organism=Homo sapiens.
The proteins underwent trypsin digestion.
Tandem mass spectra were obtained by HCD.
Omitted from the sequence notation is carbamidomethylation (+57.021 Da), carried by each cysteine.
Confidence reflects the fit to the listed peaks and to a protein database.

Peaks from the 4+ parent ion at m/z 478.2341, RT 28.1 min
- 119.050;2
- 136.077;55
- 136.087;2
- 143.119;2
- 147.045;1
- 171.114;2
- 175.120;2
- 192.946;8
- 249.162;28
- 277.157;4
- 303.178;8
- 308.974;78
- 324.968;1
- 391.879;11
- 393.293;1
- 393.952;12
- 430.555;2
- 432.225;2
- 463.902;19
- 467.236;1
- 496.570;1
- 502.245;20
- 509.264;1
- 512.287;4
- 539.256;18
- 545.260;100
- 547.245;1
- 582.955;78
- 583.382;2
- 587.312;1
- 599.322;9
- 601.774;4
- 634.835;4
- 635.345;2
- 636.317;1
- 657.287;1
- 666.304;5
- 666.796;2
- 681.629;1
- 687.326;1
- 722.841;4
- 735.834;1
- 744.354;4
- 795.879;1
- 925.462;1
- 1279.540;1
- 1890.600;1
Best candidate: YLEDTDRNLSRDEQR (99%)
Calculated mass: 1908.8926 Da; Precursor mass error: +7.7 ppm; Source protein: Nuclear factor erythroid 2-related factor 3 (NFE2L3, Q9Y4A8); Taxon: Homo sapiens; Measured neutral mass: 1908.907 Da; Order not shown by the fragments: T5-D6, N8-D12
Marked peaks: 136.08 Imm-Y, 175.12 y1, 249.16 a2, 277.16 b2, 303.18 y2, 391.88 y9^3, 432.23 y3, 463.90 y11^3, 502.25 y12^3, 509.26 y8^2, 545.26 y13^3, 582.96 y14^3, 587.31 y9^2, 636.32 y10-NH3^2, 744.35 y12-NH3^2